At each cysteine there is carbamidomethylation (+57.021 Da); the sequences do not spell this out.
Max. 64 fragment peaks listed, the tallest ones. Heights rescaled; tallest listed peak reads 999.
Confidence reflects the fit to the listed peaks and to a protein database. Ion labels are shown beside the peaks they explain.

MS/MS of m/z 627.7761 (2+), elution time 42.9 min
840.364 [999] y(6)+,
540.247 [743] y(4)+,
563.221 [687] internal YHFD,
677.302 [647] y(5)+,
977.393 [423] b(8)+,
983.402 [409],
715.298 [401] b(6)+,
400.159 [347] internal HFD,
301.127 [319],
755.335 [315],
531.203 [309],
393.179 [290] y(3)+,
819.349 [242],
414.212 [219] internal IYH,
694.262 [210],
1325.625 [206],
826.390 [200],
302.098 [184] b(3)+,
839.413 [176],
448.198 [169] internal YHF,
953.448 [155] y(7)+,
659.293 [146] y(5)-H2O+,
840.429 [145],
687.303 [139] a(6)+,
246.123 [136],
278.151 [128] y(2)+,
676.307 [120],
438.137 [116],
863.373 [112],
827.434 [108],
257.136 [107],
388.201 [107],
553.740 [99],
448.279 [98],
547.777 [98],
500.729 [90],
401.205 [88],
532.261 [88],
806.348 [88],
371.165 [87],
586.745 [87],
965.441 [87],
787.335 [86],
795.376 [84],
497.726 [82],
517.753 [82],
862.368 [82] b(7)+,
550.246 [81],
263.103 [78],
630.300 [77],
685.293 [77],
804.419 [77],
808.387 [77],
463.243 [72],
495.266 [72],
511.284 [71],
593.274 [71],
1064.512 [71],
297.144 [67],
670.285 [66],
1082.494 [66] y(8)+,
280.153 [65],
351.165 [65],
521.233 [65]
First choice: GDEIYHFDMK, probability 99%
Modifications: none
Formula: C56H79N13O18S
Error: -0.8 ppm
Explained intensity: 50%
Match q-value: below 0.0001
Precursor neutral mass: 1253.538 Da

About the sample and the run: Protein digestion was performed with trypsin. The peptides were measured on timsTOF Pro.